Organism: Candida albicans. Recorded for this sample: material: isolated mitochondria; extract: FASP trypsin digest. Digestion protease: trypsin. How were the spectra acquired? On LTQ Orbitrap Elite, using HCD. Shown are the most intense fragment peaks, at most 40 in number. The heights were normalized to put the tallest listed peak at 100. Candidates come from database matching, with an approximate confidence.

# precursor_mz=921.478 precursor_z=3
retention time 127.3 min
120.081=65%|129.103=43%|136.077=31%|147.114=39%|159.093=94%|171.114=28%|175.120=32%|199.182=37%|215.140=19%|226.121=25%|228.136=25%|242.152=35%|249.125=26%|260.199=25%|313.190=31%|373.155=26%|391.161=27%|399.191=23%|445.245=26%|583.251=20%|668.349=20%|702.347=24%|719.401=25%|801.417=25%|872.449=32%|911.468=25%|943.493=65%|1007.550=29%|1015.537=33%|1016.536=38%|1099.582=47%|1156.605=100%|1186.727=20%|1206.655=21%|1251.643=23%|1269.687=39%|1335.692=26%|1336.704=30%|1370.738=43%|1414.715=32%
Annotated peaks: immonium F = 120.081; y1-H2O = 129.103; immonium Y = 136.077; y1 = 147.114; y2 = 260.199; y9 = 1007.550; b9 = 1016.536; b13 = 1414.715
Suggested sequence: GN(+0.98)NVIRPYTPVSDVNQSGEIDFVIK (confidence 0.20) or GNN(+0.98)VIRPYTPVSDVNQSGEIDFVIK (confidence 0.10)
Positional isomers that this scan does not fully resolve.